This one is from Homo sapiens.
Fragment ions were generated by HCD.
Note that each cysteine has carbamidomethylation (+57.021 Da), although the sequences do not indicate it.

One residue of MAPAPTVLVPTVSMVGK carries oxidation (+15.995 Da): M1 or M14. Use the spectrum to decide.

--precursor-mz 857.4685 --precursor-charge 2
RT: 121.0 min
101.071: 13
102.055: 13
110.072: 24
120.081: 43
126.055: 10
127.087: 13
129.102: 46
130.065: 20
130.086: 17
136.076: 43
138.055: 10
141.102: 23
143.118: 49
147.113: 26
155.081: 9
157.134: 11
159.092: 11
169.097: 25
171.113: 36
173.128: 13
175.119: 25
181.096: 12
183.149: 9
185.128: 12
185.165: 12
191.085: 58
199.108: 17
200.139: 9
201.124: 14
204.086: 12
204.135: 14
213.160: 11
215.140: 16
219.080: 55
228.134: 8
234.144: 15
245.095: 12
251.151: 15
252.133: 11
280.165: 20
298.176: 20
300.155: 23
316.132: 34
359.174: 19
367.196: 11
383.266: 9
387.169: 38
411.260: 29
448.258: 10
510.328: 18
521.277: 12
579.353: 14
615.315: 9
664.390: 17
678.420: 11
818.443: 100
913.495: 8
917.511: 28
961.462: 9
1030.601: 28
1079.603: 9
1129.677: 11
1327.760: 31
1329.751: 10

With the modification at M1, the peptide reads M(ox)APAPTVLVPTVSMVGK. Compatible with b2 at 219.080, b4 at 387.169 and y8 at 818.443: M1. Not compatible: M14.

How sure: 0.99
Fragment matches: 129.102 y1-18 | 130.086 y1-17 | 147.113 y1 | 155.081 b2-64 | 191.085 a2 | 204.135 y2 | 219.080 b2 | 252.133 b3-64 | 280.165 int. PTV-18 | 298.176 int. PTV | 316.132 b3 | 359.174 a4 | 367.196 int. PAPT | 387.169 b4 | 411.260 int. PTVL | 510.328 int. PTVLV | 521.277 y5 | 579.353 int. PAPTVL | 615.315 int. PTVSMV | 664.390 y13(2+) | 818.443 y8 | 917.511 y9 | 1030.601 y10 | 1129.677 y11 | 1327.760 y13